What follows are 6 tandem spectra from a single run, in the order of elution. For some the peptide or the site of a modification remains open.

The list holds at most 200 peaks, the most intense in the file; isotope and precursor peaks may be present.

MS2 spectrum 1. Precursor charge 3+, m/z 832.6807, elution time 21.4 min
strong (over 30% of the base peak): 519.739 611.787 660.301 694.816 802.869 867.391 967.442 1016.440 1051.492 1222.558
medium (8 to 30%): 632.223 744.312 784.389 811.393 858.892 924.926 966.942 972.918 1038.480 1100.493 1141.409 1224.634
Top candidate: AQS(ph)VSLEGSAPS(ph)PSPMHSHHHR (45%); or AQSVS(ph)LEGSAPS(ph)PSPMHSHHHR (10%); or AQSVSLEGS(ph)APS(ph)PSPMHSHHHR (5%)
Localization is not certain.
Assigned peaks (top candidate): 1038.48 -> y_8 | 519.74 -> y_8++ | 1222.56 -> y_10 | 611.79 -> y_10++ | 694.82 -> y_12-H3PO4++ | 966.94 -> y_18-H3PO4++

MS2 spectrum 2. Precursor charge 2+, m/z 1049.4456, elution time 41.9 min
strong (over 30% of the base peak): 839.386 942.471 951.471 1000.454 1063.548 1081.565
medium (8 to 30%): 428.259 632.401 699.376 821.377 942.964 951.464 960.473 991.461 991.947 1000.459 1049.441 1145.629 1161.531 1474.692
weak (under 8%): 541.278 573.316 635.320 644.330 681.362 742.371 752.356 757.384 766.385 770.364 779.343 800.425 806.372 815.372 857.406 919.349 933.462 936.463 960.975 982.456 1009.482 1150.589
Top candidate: AMVSPFHS(ph)PPS(ph)TPSSPGVR (35%); or AMVS(ph)PFHSPPS(ph)TPSSPGVR (25%); or AMVS(ph)PFHS(ph)PPSTPSSPGVR (15%); or AMVSPFHS(ph)PPST(ph)PSSPGVR (5%)
Localization is not certain.
Assigned peaks (top candidate): 428.26 -> y_4 | 699.38 -> y_7 | 800.43 -> y_8 | 1161.53 -> y_11 | 770.36 -> b_7 | 681.36 -> y_7-H2O | 1063.55 -> y_11-H3PO4 | 806.37 -> y_15-H3PO4++ | 752.36 -> b_7-H2O | 839.39 -> b_8-H3PO4 | 919.35 -> b_8-H2O | 742.37 -> a_7 | 1000.46 -> precursor-H3PO4++ | 1049.44 -> precursor++

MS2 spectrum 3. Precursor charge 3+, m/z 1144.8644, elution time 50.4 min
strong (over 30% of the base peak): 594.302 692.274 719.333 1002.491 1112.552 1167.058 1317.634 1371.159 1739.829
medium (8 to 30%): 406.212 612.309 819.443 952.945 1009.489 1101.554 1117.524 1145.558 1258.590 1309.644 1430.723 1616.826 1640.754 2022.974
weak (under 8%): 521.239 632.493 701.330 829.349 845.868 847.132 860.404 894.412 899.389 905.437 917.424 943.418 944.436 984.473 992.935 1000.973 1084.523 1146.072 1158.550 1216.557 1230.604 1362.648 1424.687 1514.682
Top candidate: unidentified

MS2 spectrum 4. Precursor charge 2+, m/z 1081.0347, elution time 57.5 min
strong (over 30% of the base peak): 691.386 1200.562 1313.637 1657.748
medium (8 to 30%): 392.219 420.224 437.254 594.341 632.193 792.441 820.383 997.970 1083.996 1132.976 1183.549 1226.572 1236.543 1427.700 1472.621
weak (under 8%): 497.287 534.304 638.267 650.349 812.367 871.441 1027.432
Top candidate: RVS(ph)PTLNIFIPS(ph)SKATNR (15%); or RVS(ph)PTLNIFIPSS(ph)KATNR (15%); or RVS(ph)PTLNIFIPSSKAT(ph)NR (10%)
Localization is not certain.
Assigned peaks (top candidate): 1200.56 -> y_10 | 1313.64 -> y_11 | 1427.70 -> y_12 | 1183.55 -> y_10-NH3

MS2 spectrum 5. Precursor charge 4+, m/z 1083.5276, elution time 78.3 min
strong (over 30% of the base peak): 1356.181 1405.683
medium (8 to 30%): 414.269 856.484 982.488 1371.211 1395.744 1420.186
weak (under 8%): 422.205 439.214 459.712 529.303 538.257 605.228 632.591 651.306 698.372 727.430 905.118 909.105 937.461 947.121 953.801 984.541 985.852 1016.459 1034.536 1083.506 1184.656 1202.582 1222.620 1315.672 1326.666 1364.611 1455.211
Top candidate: S(ph)HSVGGPLQNIDFTQRPFHGIS(ph)TVSLPNSLQEVVDPLGK (10%); or S(ph)HSVGGPLQNIDFTQRPFHGISTVS(ph)LPNSLQEVVDPLGK (10%); or S(ph)HSVGGPLQNIDFTQRPFHGIST(ph)VSLPNSLQEVVDPLGK (5%); or S(ph)HS(ph)VGGPLQNIDFTQRPFHGISTVSLPNSLQEVVDPLGK (5%)
Localization is not certain.
Assigned peaks (top candidate): 414.27 -> y_4 | 529.30 -> y_5 | 727.43 -> y_7 | 856.48 -> y_8 | 984.54 -> y_9 | 1184.66 -> y_11 | 1395.74 -> y_13 | 698.37 -> y_13++ | 1326.67 -> y_24-H2O++ | 982.49 -> b_18-H3PO4++

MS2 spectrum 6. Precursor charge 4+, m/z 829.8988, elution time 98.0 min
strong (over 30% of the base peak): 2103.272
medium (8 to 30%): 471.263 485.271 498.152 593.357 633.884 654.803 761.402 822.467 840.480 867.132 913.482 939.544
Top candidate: ATLQALLEVVASDDGDVLDSFQTS(ph)PSTESLK (45%); or ATLQALLEVVASDDGDVLDSFQT(ph)SPSTESLK (5%)
Localization is not certain.
Assigned peaks (top candidate): 761.40 -> y_7 | 485.27 -> b_5 | 840.48 -> b_8 | 939.54 -> b_9 | 822.47 -> b_8-H2O

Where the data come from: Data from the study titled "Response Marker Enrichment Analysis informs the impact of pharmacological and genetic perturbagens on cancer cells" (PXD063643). Sample source (organism): Homo sapiens. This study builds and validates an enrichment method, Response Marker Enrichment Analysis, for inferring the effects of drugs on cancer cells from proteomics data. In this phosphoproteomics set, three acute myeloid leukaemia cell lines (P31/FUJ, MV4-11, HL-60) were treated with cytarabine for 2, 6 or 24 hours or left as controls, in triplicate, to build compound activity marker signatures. The protease used was trypsin. What were the spectra measured on? Q Exactive.